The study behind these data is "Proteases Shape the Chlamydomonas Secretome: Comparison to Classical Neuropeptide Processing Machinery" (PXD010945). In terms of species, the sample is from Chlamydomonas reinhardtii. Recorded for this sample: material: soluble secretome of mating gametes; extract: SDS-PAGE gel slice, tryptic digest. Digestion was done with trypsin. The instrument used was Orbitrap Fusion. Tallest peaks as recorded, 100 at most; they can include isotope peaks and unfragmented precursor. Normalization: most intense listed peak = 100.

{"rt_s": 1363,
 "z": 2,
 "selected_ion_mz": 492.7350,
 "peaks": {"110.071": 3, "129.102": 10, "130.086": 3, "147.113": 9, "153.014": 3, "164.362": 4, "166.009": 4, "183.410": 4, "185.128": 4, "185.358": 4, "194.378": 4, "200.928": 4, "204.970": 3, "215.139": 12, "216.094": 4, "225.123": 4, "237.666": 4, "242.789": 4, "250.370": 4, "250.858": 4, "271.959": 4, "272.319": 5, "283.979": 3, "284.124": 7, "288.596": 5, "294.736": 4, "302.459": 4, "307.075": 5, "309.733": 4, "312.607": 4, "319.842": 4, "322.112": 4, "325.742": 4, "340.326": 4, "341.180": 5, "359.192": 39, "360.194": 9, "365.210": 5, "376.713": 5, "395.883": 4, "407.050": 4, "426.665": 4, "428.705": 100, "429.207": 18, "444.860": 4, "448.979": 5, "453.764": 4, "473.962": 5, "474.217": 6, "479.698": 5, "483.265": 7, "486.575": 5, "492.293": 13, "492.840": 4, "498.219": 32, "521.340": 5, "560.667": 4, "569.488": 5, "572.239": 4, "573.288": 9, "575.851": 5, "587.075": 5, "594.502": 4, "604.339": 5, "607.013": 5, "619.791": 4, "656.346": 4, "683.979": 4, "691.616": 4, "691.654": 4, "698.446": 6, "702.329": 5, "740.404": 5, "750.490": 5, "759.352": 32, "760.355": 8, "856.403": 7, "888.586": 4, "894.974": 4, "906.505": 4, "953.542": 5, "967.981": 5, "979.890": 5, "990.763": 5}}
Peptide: GAPGEVDPDK, probability 99%
Modifications: none
Chemical formula: C41H65N11O17
Calculated monoisotopic mass: 983.4560 Da
Bonds covered: 7 of 9
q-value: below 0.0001
Protein: 1,4-alpha-glucan branching enzyme (CHLRE_10g444700v5, A0A2K3DAR1)
Location: 299-308
Taxon: Chlamydomonas reinhardtii
Neutral mass: 983.455 Da
Annotated peaks: 129.102 y1-H2O+, 130.086 y1-NH3+, 147.113 y1+, 284.124 internal PGE, 341.180 y3-H2O+, 359.192 y3+, 360.194 y3+ iso1, 428.705 y8++, 429.207 y8++ iso1, 474.217 y4+, 498.219 internal PGEVD, 573.288 y5+, 702.329 y6+, 759.352 y7+, 760.355 y7+ iso1, 856.403 y8+